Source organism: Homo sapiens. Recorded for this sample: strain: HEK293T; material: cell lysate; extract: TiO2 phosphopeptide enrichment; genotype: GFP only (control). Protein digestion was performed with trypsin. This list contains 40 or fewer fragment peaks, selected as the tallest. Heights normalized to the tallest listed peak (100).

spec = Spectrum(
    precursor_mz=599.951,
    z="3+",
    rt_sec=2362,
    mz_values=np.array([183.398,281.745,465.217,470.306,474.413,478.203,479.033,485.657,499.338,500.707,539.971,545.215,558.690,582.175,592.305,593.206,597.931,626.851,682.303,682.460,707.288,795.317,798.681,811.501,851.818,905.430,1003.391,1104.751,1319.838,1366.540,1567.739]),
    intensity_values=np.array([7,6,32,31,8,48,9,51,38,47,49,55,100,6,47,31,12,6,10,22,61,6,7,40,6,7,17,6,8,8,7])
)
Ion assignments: 682.460: y_6, 811.501: y_7 +E, 558.690: b_9(2+), 707.288: b_12(2+) +ALL, 593.206: b_5-H3PO4, 485.657: b_8-NH3(2+), 545.215: b_10-H3PO4(2+)
Peptide: ARS[+79.9663]ES[+79.9663]PQAEALLLPR
Estimated confidence: 90%
Mods: phosphorylation on S3 and phosphorylation on S5
Elemental formula: C70H122N22O29P2
Theoretical neutral mass: 1796.8223 Da
Share of listed intensity explained: 46%
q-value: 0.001
Precursor neutral mass: 1796.831 Da
Order not fixed by the main ion series: A1-A8, A10-L12, L13-R15